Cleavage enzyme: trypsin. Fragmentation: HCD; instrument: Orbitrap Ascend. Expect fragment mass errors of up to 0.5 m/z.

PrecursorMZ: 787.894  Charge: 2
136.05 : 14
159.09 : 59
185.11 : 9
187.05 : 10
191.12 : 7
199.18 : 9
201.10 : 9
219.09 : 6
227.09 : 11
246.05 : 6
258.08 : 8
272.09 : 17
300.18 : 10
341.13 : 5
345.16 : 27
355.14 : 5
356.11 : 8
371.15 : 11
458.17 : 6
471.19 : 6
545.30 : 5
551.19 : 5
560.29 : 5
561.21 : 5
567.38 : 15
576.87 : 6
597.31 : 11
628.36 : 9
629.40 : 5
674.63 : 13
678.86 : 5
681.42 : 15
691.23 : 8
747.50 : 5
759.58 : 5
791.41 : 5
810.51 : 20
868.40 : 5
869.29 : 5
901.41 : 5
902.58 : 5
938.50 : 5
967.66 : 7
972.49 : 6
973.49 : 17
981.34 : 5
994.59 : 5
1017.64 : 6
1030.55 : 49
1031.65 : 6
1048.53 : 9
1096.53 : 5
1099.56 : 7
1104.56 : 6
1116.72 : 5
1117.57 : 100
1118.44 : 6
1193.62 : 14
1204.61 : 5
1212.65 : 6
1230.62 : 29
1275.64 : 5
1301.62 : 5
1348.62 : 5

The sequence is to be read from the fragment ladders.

Precursor at m/z 787.894 and 2+, hence neutral mass 1573.773 Da.

y ladder from the C-terminus, baseline water + proton = 19.018:
y? 185.11: +166.09 = a gap that this step does not resolve
y? 272.09: +86.98 = S
y? 371.15: +99.06 = V
y? 567.38: +196.23 = tentatively P + V, order unknown
y? 681.42: +114.04 = N
y? 810.51: +129.09 = E
y? 973.49: +162.98 = Y
y? 1030.55: +57.06 = G
y? 1117.57: +87.02 = S
y? 1230.62: +113.05 = L/I
The last y ion falls 344.16 short of MH+, which corresponds to a gap that this step does not resolve

Starting from a proton (1.007), the b series reads from the N-terminus:
b? 345.16: +344.15 = a gap that this step does not resolve
b? 458.17: +113.01 = L/I
b? 545.30: +87.13 = S
b? 1204.61: +659.31 = a gap that this step does not resolve
Last b ion to whole peptide (MH+, less water): 352.16 = a gap that this step does not resolve

Putting the steps together: <gap 344.15>LSGYEN<gap 196.23>VS<gap 166.09>. This is not a full sequence. Any L could be I.

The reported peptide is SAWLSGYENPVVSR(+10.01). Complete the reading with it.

344.15: SAW, 344.148 by calculation
196.23: PV, 196.121 by calculation
166.09: R(+10.01), 166.109 by calculation
The peptide's calculated mass is 1573.776 Da.

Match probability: 0.99
Identified fragments:
185.11 → y1
272.09 → y2
371.15 → y3
567.38 → y5
681.42 → y6
810.51 → y7
973.49 → y8
1030.55 → y9
1117.57 → y10
1230.62 → y11
345.16 → b3
458.17 → b4
545.30 → b5
1204.61 → b11
1099.56 → y10-H2O
1212.65 → y11-H2O
1275.64 → a12
136.05 → immonium Y
1031.65 → y9 M+1
1118.44 → y10 M+1